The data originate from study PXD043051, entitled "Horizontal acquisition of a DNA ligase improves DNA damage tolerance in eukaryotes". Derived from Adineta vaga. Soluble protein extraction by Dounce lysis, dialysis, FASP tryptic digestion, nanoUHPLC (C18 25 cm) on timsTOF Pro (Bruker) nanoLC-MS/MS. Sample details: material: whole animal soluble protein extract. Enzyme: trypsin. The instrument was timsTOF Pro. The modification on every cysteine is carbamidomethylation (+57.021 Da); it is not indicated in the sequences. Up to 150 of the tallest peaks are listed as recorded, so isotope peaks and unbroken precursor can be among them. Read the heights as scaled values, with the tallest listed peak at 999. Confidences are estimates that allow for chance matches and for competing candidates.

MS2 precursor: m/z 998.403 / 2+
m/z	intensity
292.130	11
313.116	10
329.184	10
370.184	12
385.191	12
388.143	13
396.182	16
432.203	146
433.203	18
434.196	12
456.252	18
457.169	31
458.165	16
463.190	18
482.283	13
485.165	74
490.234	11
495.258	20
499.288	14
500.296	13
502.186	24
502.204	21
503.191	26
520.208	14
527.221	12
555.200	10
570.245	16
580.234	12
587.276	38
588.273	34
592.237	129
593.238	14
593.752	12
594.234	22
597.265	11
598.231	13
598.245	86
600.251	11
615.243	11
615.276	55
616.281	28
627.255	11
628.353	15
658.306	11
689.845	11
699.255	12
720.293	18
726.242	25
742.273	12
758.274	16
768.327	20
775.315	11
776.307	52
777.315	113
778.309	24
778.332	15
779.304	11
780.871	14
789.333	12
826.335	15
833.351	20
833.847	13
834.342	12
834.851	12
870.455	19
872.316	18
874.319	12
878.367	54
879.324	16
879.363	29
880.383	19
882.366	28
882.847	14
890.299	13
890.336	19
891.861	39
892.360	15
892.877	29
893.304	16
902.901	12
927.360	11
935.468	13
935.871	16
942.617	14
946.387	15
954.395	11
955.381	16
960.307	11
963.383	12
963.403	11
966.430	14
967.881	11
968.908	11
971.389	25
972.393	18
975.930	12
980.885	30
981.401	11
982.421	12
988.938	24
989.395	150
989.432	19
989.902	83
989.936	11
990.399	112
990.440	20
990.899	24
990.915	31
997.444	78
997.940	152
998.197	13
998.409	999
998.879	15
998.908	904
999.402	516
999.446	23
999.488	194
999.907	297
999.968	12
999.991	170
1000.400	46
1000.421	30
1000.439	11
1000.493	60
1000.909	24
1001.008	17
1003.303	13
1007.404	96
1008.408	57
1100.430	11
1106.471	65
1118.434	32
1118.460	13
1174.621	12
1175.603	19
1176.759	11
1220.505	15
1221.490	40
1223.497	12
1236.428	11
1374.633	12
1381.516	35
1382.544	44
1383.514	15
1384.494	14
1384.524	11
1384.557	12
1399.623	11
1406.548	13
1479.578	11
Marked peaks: none
Possible sequences: unassigned